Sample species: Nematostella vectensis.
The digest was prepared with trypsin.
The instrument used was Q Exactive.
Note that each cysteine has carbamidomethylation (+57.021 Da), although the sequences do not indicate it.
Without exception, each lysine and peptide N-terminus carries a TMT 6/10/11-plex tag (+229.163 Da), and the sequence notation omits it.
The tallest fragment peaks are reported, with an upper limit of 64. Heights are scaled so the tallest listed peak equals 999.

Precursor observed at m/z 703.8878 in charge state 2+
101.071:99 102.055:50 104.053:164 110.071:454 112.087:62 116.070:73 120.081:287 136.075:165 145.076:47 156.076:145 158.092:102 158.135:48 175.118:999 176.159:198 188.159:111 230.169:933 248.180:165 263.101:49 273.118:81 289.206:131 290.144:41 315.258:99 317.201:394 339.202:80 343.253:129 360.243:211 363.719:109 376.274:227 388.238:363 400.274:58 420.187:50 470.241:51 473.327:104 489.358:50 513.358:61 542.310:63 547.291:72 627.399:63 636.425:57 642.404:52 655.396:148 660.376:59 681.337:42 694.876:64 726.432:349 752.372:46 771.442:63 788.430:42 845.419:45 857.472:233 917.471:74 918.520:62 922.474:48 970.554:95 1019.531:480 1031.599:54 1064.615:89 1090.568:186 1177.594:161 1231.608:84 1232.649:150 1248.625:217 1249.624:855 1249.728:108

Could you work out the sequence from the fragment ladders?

From precursor m/z 703.8878 and charge 2+, the neutral mass comes to 1405.761 Da.

y series | from C-terminus | start H2O + H+ (19.018):
y1 175.118: +156.100 = R
y2 290.144: +115.026 = D
y? 681.337: +391.193 = an unread stretch
y? 752.372: +71.035 = A
y? 922.474: +170.102 = a gap (could be A + V, or G + L/I, in either order)
y? 1019.531: +97.057 = P
y? 1090.568: +71.037 = A
Taking the last y ion from MH+ leaves 316.20 = S with the terminal +229.16

b series | from N-terminus | start H+ (1.007):
b1 317.201: +316.194 = S with the terminal +229.16
b2 388.238: +71.037 = A
b4 542.310: +154.072 = a gap (could be G + P, in either order)
b5 655.396: +113.086 = L/I
b6 726.432: +71.036 = A
b7 857.472: +131.040 = M
b8 970.554: +113.082 = L/I
b10 1232.649: +262.095 = a gap (could be D + F, or M + M, in either order)
From the final b ion to the full peptide (MH+, water subtracted): 156.11 = R

b 542.310 plus y 922.474 differs from the neutral mass plus two protons by 57.01 = G
b 970.554 plus y 290.144 differs from the neutral mass plus two protons by 147.08 = F

Peptide matched to the spectrum: SAPGLAMLFDR, computed mass 1405.759 Da. The ladders do not distinguish L from I.

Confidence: 99%
What each peak is:
ion	m/z
y1 +R	175.118
y2 +D	290.144
y5 +MLF	681.337
y6 +A	752.372
y8 +GL	922.474
y9 +P	1019.531
y10 +A	1090.568
b1 +S	317.201
b2 +A	388.238
b4 +PG	542.310
b5 +L	655.396
b6 +A	726.432
b7 +M	857.472
b8 +L	970.554
b10 +FD	1232.649
y1-NH3	158.092
y2-NH3	273.118
y3-NH3	420.187
a1	289.206
a2	360.243
a5	627.399
parent-H2O++	694.876
int. FD	263.101
int. APGL	339.202
int. PGLAM	470.241
imm M	104.053
imm R-NH3	112.087
imm F	120.081
whole tag	230.169